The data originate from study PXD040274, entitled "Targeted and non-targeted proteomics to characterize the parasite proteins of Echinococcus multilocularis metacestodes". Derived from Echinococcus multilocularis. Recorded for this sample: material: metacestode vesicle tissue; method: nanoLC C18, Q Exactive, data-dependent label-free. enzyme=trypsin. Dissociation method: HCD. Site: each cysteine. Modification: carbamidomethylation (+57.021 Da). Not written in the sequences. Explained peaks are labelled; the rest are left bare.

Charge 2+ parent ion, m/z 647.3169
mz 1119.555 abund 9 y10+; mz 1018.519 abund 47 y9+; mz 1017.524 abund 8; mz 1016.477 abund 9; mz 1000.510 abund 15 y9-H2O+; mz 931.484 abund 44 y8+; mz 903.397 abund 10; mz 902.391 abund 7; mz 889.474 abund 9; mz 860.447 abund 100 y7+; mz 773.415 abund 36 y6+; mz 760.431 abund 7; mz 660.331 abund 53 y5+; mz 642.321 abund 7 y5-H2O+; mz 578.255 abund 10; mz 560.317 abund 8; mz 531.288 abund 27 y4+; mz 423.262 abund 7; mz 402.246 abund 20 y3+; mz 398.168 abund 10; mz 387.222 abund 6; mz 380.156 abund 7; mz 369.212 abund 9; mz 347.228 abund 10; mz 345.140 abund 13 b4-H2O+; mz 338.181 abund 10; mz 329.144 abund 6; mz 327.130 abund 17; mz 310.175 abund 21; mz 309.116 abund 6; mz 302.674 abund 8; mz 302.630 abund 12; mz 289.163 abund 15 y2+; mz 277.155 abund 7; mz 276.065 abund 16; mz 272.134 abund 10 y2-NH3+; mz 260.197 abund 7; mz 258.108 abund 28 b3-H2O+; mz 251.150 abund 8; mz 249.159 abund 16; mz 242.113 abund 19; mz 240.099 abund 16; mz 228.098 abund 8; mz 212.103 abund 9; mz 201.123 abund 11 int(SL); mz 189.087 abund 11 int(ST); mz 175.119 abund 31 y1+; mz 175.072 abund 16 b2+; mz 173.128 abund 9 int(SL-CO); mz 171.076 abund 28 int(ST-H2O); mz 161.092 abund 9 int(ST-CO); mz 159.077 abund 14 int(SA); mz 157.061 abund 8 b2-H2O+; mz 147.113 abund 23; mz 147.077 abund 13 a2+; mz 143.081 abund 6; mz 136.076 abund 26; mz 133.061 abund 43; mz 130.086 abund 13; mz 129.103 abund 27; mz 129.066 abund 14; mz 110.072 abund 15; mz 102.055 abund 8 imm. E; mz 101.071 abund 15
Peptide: SSTSASLEEINR, probability 0.99
Backbone bonds with an ion: 10 of 11 | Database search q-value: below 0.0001 | Source protein: non-specific serine/threonine protein kinase (EmuJ_000971600, A0A068YIA4) | Position in protein: 61-72 | Species: Echinococcus multilocularis | Residues the ladder does not order: none